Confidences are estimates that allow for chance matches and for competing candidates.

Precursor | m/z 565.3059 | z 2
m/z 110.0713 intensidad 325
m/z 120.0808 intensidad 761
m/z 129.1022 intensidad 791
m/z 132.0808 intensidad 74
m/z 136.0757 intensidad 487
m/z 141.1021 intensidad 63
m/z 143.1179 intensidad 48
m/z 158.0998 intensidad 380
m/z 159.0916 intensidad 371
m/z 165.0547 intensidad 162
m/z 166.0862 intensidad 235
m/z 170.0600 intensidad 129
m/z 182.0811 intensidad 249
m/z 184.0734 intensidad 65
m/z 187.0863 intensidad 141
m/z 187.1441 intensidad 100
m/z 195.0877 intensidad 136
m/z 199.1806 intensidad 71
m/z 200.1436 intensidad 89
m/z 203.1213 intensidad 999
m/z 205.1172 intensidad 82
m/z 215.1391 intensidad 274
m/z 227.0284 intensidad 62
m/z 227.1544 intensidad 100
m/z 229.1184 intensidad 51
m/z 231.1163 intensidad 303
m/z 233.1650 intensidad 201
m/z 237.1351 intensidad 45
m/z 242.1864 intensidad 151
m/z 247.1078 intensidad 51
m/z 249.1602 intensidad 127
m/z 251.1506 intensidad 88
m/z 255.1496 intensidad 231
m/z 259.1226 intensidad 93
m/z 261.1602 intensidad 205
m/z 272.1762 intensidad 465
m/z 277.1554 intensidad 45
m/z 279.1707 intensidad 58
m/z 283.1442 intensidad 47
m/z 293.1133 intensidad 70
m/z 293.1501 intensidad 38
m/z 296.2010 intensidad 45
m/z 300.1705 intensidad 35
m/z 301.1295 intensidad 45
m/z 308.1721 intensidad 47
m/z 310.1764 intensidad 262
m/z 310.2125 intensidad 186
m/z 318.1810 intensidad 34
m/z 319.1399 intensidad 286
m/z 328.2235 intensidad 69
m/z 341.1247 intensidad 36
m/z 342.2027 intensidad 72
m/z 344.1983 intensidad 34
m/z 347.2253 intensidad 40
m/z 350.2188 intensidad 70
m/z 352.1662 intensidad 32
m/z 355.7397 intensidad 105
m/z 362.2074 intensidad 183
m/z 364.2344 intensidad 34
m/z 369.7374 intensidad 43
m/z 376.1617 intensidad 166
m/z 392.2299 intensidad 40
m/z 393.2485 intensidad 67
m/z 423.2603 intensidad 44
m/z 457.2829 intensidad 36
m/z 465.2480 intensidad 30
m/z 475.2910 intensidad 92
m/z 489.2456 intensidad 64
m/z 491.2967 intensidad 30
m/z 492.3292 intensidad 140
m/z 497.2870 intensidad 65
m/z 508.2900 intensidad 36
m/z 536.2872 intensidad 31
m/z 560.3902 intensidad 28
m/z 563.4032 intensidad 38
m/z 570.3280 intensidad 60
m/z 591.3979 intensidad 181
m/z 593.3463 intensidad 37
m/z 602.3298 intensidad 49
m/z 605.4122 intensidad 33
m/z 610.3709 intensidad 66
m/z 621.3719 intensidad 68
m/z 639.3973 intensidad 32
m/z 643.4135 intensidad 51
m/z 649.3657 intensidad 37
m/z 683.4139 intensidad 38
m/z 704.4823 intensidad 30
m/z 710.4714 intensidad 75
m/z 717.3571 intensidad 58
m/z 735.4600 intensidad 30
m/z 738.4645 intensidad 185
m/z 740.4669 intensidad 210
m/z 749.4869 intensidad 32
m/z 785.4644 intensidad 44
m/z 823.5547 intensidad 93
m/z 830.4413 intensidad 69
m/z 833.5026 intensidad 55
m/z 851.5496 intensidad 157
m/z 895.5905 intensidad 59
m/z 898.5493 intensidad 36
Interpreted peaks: y1+ (182.08) | y2+ (319.14) | y3+ (376.16) | y4+ (489.25) | y5+ (602.33) | y6+ (717.36) | y7+ (830.44) | b2+ (300.17) | y2-H2O+ (301.13) | a2+ (272.18) | int. LGH (308.17) | int. ILD (342.20) | imm H (110.07) | imm Y (136.08) | imm W (159.09)
First choice: WILDLLGHY
Confidence in the match: almost certain
Not ruled out: none close
Modified residues: none | Theoretical neutral mass: 1128.5968 Da | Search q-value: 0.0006 | Source protein: Interleukin enhancer-binding factor 2 (ILF2, Q12905) | Location: 243-251 | Species: Homo sapiens
Looks chimeric with: MVLTIFIKY (2+, m/z 564.33): b2+ (231.12) | y2+ (310.18) | b3+ (344.20) | y3+ (423.26) | y4+ (570.33) | y5+ (683.41)

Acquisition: The sample under study is from Homo sapiens. Keep in mind that nobody digested this sample with a protease before measuring it. Run on orbitrap.